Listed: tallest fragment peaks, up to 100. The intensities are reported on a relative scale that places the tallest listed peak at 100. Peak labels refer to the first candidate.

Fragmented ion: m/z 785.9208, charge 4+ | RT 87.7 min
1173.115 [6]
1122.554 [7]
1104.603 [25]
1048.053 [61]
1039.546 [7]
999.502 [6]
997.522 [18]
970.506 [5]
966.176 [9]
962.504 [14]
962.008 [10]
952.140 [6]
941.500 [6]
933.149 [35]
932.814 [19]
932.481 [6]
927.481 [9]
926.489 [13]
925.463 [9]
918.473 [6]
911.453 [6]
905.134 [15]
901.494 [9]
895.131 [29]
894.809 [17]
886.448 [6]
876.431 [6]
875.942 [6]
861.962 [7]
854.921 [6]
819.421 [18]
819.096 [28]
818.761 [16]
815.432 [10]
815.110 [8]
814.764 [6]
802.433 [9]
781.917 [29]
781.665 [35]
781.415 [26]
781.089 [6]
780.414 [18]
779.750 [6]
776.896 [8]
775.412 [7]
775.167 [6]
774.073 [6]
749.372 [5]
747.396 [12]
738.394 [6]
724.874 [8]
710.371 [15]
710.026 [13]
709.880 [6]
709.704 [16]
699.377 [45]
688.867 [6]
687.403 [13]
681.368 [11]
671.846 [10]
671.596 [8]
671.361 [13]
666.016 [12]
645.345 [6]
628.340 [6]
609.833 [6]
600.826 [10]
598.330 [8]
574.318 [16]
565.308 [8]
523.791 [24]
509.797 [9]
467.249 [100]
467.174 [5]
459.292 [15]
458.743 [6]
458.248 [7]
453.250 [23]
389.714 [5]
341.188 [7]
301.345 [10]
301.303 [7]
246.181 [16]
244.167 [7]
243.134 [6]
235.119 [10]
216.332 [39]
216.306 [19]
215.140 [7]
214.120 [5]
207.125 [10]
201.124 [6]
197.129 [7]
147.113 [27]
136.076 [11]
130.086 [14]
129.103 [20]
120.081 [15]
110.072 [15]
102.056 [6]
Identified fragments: y1 +K at 147.113 | y2 +V at 246.181 | y4 +NV at 459.292 | y5 +D at 574.318 | y6 +L at 687.403 | y7 +D at 802.433 | y8 +V at 901.494 | y15++ at 861.962 | y16++ +E at 926.489 | y17++ +A at 962.008 | y18++ +A at 997.522 | y19++ +T at 1048.053 | y20++ +I at 1104.603 | y21++ +H at 1173.115 | y22+++ +P at 814.764 | b6 at 598.330 | b7 +T at 699.377 | b9++ +PH at 467.249 | b10++ +I at 523.791 | b12++ +TA at 609.833 | b13++ +A at 645.345 | b14++ +E at 709.880 | b15++ +G at 738.394 | b18++ +RLH at 941.500 | b19+++ +N at 666.016 | b20+++ +M at 709.704 | b21+++ +I at 747.396 | b22+++ +V at 780.414 | b23+++ +D at 818.761 | b25+++ +LD at 894.809 | b26+++ +N at 932.814 | y1-H2O at 129.103 | y1-NH3 at 130.086 | y19-NH3++ at 1039.546 | b4-NH3 at 453.250 | b7-H2O at 681.368 | b7-H2O++ at 341.188 | b8-H2O++ at 389.714 | b9-H2O++ at 458.248 | b9-NH3++ at 458.743 | b11-H2O++ at 565.308 | b12-H2O++ at 600.826 | parent-H2O++++ at 781.415 | parent-NH3++++ at 781.665 | internal-IT-H2O at 197.129 | internal-PH-CO at 207.125 | internal-NV at 214.120 | internal-IT at 215.140 | internal-PH at 235.119 | internal-EI at 243.134 | E immonium at 102.056 | H immonium at 110.072 | parent-NH3++++ isotope at 781.917 | b23+++ isotope at 819.096 | b26+++ isotope at 933.149 | y17++ isotope at 962.504
Proposed peptides:
  REIAGATPHITAAEGRLHNMIVDLDNVVK (prob. 99%)
Modified residues: none
Calculated monoisotopic mass: 3139.6561 Da
Error: -0.6 ppm
Stretches of unproven order: R1-A6, R16-H18

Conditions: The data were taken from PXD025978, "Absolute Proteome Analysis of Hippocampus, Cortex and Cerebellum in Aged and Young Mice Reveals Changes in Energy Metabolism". The sample under study is from Mus musculus. Digestion of the proteins employed trypsin. These are HCD spectra acquired on Q Exactive HF.